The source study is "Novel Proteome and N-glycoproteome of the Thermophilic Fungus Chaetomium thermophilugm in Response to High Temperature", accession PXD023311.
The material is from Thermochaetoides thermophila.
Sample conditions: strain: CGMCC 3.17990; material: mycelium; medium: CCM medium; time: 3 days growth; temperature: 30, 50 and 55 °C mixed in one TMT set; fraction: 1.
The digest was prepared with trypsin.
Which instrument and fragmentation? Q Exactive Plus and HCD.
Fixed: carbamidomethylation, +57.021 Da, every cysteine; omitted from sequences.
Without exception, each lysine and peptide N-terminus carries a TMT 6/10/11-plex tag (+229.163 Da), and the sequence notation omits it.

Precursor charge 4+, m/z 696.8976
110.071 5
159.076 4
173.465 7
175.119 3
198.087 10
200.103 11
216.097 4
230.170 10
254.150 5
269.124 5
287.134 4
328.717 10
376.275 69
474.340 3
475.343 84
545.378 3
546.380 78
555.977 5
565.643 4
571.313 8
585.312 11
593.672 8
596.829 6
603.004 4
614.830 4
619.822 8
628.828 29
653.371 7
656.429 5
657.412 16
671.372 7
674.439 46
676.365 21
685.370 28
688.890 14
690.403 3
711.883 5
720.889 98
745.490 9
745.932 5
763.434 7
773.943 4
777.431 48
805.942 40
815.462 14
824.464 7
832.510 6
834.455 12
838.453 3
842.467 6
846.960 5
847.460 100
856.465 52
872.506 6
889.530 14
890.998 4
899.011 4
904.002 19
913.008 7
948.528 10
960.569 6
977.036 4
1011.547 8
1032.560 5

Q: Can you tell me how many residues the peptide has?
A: The peptide has 24 residues.

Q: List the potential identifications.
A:
1) M(ox)VLTLGGDHSIAIGTIAGSAQAVK (confidence 0.99)

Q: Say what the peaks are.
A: 847.46 b15-H2O²⁺; 720.89 b12²⁺; 475.34 y2; 546.38 y3; 376.28 y1; 856.47 b15²⁺; 777.43 b13²⁺; 674.44 y4; 805.94 b14²⁺; 628.83 b10²⁺; 685.37 b11²⁺; 676.37 b11-H2O²⁺; 904.00 b16-H2O²⁺; 657.41 y4-NH3; 889.53 y7; 200.10 int. AQ; 585.31 b9²⁺; 198.09 int. AGS-H2O; 948.53 b17²⁺; 230.17 whole tag; 619.82 b10-H2O²⁺; 1011.55 b19-H2O²⁺; 913.01 b16²⁺; 872.51 y7-NH3; 960.57 y8; 832.51 y6; 1032.56 b8; 711.88 b12-H2O²⁺; 656.43 y4-H2O; 110.07 imm(H); 269.12 int. SAQ-H2O; 159.08 int. GT; 977.04 b18²⁺; 287.13 int. SAQ; 216.10 int. AGS; 690.40 b4

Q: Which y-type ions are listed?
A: y1, y2, y3, y4, y6, y7 and y8.